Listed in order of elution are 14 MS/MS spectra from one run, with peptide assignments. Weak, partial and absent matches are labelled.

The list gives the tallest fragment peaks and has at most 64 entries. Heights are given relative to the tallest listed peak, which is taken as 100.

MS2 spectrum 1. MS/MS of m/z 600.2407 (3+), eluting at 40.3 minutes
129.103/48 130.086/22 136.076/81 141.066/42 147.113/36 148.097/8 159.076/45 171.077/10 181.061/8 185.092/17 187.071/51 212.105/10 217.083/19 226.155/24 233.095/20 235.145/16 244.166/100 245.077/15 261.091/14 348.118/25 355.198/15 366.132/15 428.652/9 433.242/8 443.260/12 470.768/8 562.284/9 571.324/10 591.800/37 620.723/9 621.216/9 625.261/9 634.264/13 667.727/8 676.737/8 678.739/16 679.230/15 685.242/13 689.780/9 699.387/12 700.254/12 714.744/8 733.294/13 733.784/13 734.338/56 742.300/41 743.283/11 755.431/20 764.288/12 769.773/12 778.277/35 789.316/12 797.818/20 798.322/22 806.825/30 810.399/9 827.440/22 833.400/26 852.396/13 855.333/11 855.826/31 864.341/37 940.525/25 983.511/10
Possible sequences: unassigned

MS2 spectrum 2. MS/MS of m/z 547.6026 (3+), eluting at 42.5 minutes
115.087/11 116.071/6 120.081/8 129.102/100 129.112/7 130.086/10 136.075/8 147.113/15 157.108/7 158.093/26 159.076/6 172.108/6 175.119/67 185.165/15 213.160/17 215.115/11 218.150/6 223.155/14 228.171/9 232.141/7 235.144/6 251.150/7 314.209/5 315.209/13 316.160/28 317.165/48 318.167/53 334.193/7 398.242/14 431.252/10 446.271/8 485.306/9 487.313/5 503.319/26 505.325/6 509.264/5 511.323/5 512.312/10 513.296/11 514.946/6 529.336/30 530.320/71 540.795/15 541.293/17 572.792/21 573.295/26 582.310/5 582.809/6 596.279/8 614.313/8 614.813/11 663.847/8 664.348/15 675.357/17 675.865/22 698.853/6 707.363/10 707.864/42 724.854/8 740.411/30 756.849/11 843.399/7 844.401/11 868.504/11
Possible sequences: no reliable match

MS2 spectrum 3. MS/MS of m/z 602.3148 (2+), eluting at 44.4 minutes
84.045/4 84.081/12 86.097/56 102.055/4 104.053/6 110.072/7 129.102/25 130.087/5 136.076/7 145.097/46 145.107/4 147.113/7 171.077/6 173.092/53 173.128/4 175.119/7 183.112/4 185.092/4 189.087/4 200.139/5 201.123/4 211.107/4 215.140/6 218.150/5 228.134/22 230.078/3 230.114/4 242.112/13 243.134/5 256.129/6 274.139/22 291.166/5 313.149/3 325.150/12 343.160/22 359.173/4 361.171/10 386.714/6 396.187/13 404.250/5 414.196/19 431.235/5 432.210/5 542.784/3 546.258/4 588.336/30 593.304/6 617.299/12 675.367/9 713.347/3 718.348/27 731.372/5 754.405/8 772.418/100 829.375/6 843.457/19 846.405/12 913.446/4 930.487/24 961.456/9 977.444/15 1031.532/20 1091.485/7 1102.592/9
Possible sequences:
* TAGDLAGPSTSVK	likely, 65%
Annotation:
  84.081 K-17 immonium
  86.097 L/I immonium
  129.102 y1-18
  130.087 y1-17
  145.097 a2
  147.113 y1
  173.092 b2
  230.114 b3
  242.112 internal-GPS
  313.149 internal-AGPS
  343.160 internal-GPST
  542.784 y12-18(2+)
  593.304 parent-18(2+)
  675.367 y7
  1031.532 y11
Probable second peptide in the scan: INMQTADQQR (2+), giving y1 175.119, b2 228.134, b3 359.173, y3 431.235, y5 617.299, y6 718.348, y7 846.405, y8 977.444, y9 1091.485

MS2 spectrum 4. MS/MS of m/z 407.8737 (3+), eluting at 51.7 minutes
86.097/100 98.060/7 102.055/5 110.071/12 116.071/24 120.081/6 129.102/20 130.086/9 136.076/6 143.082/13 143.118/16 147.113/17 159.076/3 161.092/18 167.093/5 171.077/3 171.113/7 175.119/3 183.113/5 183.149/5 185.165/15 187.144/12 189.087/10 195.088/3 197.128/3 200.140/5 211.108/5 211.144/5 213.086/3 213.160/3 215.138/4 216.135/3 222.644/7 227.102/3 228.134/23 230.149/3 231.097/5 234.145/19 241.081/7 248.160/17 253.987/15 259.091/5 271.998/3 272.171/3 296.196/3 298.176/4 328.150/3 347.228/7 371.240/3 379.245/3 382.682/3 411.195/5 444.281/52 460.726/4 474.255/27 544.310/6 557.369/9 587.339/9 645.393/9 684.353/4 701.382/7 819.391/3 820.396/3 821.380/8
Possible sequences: no reliable match

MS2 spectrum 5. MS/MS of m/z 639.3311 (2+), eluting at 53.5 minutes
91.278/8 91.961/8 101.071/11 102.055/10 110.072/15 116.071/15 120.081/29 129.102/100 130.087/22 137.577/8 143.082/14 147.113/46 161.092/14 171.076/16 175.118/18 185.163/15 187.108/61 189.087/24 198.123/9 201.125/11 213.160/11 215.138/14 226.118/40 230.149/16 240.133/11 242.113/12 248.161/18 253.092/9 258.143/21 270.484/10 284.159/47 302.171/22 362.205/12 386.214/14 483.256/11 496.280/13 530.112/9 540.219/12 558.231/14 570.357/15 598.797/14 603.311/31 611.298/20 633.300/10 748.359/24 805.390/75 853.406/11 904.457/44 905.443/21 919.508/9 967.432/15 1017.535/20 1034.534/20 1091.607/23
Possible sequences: unassigned

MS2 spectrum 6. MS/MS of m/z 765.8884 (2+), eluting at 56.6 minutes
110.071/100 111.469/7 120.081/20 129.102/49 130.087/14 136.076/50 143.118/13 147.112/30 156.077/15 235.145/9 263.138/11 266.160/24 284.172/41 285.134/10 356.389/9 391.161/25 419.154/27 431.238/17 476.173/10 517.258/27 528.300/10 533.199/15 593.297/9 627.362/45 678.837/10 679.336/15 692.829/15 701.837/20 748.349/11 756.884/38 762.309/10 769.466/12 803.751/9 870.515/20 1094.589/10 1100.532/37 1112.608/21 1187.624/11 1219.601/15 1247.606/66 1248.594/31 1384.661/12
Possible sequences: no reliable match

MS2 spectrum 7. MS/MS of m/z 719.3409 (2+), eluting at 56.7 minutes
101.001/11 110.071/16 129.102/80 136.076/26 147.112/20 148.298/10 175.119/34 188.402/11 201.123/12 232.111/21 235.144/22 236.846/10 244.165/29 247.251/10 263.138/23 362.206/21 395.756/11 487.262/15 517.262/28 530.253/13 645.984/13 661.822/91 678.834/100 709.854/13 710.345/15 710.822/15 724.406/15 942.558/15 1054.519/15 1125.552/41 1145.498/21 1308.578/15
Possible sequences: no peptide assigned

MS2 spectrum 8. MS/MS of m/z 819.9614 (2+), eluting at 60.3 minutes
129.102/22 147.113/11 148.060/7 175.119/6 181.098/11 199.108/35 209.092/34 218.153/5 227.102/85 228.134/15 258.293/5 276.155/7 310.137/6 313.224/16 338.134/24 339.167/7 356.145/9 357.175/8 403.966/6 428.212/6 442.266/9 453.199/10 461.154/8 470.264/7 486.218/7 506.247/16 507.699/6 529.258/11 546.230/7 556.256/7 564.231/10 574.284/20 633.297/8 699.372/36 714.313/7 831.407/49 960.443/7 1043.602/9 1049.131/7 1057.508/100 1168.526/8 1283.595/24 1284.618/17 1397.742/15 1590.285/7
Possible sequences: no peptide assigned

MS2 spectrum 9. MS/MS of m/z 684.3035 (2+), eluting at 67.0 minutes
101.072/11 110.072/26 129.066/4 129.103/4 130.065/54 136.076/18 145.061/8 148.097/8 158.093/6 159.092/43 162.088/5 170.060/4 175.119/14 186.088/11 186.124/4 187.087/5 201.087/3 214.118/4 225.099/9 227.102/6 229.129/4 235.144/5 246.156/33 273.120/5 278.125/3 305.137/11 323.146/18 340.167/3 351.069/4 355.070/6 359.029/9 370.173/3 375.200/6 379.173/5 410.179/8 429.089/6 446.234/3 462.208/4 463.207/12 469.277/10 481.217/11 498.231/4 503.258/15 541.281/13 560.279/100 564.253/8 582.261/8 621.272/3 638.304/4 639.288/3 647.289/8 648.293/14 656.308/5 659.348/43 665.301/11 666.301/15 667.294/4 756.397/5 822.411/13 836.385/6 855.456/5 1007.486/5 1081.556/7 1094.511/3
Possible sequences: unidentified

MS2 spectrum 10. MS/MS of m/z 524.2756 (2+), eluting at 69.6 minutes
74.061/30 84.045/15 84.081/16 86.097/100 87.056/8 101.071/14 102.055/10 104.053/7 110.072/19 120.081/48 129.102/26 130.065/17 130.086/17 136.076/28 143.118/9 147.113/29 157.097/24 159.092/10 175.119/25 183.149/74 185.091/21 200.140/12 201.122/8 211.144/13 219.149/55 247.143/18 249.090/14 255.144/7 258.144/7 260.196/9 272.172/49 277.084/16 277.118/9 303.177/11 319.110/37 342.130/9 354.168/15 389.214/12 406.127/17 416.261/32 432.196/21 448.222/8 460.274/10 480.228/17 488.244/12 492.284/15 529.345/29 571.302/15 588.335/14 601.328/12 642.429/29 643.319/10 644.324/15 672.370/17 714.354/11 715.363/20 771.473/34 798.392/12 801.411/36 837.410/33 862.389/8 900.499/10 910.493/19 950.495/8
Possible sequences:
* M(+15.99)EELLIQR	very likely, 90%
Annotation:
  84.045 E-18 immonium
  86.097 L/I immonium
  101.071 Q immonium
  102.055 E immonium
  104.053 M immonium
  175.119 y1
  249.090 a2
  277.084 b2
  303.177 y2
  342.130 b3-64
  406.127 b3
  416.261 y3
  529.345 y4
  642.429 y5
  771.473 y6

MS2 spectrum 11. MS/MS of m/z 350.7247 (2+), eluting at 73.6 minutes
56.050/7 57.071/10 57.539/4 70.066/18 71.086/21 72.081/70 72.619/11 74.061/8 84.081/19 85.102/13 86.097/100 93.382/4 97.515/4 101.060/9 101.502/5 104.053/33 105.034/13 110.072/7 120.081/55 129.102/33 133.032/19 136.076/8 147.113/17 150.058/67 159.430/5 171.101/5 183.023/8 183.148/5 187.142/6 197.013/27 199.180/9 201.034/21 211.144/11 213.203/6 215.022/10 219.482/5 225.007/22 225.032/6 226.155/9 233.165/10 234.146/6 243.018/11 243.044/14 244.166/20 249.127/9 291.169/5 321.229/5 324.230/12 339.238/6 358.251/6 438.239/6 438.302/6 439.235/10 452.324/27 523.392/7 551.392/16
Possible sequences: unknown

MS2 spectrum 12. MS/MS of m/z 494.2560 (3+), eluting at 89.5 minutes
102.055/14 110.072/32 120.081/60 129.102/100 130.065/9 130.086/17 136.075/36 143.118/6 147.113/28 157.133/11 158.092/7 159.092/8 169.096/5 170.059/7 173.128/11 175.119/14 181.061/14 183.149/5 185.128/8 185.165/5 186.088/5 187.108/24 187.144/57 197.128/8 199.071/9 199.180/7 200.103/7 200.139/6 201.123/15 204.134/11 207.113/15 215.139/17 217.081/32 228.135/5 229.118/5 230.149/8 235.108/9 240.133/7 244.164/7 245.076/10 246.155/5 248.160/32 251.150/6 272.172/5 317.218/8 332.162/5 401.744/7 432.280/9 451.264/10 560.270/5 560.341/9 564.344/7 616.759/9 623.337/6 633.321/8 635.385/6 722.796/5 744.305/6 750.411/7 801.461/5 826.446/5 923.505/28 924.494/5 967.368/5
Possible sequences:
* DEGQKPFSFQIGK	likely, 70%
Annotation:
  102.055 E immonium
  120.081 F immonium
  129.102 y1-18
  130.086 y1-17
  147.113 y1
  187.108 y2-17
  204.134 y2
  217.081 a2
  245.076 b2
  317.218 y3
  332.162 internal-PFS
  826.446 y7
  923.505 y8

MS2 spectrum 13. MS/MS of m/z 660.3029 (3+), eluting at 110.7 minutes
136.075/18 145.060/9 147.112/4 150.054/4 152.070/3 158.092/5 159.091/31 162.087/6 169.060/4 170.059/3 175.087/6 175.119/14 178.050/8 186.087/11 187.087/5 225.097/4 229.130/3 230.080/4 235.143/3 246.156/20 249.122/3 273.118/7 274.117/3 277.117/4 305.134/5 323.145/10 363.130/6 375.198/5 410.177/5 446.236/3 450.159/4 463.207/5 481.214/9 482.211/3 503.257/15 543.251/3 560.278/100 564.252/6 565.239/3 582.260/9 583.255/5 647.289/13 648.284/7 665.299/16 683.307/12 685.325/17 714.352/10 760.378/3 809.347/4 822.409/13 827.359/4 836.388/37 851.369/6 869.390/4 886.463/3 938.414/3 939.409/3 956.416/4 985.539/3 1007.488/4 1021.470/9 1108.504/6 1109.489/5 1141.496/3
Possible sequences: no reliable match

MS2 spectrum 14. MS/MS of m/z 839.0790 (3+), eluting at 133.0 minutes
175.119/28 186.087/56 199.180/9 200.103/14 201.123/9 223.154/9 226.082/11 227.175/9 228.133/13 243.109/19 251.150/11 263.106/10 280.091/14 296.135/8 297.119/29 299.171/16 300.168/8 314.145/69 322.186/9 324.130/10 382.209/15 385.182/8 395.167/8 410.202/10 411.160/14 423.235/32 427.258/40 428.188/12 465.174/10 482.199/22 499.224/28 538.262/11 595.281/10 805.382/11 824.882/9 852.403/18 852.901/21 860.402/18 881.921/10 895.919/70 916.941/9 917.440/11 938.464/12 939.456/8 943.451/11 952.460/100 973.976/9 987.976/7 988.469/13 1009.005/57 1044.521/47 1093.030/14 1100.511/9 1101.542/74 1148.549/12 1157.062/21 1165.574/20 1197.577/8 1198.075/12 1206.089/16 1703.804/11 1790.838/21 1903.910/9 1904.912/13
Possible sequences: no confident match

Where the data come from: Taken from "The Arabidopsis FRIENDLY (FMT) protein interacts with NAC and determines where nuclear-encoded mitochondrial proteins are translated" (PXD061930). The analysed material came from Arabidopsis thaliana. Experimental condition: material: seedlings; time: 8 days growth, 6 h biotin labelling; medium: liquid medium; extract: streptavidin-purified biotinylated proteins, on-bead trypsin digest. enzyme=trypsin. For these measurements the instrument was Q Exactive Plus.